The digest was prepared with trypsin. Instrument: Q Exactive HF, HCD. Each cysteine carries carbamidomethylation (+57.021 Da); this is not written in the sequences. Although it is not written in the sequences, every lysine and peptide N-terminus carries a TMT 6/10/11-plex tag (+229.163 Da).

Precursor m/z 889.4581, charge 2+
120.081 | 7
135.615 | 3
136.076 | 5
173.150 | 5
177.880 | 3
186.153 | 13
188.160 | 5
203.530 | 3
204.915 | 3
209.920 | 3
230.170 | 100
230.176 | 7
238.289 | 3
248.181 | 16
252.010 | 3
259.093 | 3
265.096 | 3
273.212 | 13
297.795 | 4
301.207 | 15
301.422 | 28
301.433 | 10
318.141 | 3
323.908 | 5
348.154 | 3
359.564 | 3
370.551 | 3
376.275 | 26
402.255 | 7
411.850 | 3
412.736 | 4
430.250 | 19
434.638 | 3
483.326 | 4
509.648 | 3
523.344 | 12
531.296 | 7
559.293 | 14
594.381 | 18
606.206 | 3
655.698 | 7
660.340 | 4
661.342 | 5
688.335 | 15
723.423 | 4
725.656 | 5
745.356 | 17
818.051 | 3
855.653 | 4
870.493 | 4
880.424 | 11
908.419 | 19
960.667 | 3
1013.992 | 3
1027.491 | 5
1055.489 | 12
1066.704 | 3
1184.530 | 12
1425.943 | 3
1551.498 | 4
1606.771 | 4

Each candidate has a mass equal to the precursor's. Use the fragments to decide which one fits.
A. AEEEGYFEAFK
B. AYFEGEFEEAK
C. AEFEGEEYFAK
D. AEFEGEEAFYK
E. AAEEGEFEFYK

A, which is AEEEGYFEAFK.

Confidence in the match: 99%
Interpreted peaks: 120.081 (Imm-F), 136.076 (Imm-Y), 230.170 (tag ion), 259.093 (internal EE), 273.212 (a1), 301.207 (b1), 348.154 (internal FEA), 376.275 (y1), 402.255 (a2), 430.250 (b2), 523.344 (y2), 531.296 (a3), 559.293 (b3), 594.381 (y3), 660.340 (a4), 688.335 (b4), 723.423 (y4), 745.356 (b5), 870.493 (y5), 880.424 (a6), 908.419 (b6), 1027.491 (a7), 1055.489 (b7), 1184.530 (b8)